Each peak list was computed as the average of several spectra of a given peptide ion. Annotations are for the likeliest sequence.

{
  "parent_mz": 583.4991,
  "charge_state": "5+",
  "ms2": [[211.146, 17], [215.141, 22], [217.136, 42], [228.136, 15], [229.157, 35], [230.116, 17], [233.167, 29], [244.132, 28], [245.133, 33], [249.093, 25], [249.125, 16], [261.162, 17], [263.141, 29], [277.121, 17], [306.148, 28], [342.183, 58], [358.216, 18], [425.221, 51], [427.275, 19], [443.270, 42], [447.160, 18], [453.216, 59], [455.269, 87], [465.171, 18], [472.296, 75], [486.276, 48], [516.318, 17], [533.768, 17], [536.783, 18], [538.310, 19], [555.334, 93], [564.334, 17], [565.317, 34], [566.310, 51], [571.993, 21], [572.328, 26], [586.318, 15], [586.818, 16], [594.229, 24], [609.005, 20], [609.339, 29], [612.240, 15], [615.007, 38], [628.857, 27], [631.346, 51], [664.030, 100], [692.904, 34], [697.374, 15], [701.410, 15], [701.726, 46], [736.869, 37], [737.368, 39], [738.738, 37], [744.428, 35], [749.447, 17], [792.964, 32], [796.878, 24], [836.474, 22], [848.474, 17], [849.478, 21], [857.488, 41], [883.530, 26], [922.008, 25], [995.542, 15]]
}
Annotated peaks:
y8^2: 443.270
y10^2: 564.334
y11^2: 628.857
y12^2: 692.904
y13^2: 749.447
y14^2: 792.964
y15^2: 857.488
y15^3: 571.993
y16^2: 922.008
y16^3: 615.007
y17^2: 995.542
y17^3: 664.030
y18^3: 701.726
b2: 249.093
b4: 465.171
b5: 612.240
y10-H2O^2: 555.334
y15-H2O^2: 848.474
b4-H2O: 447.160
b5-H2O: 594.229
int. SFA: 306.148
y15^3 M+1: 572.328
Suggested sequence: M(+15.99)TESFAQLFEESLKEIETRPGSIVR
Chance of being right: 0.99
Other candidates: none
Mods: oxidation on M1
Formula: C127H205N33O43S
Calculated mass: 2912.4590 Da
Matched intensity: 36%
Stretches of unproven order: M1-T2, E3-S4, A6-Q7, I16-E17, T18-R25

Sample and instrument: The sample was sourced from Escherichia coli. Fragmentation mode: HCD.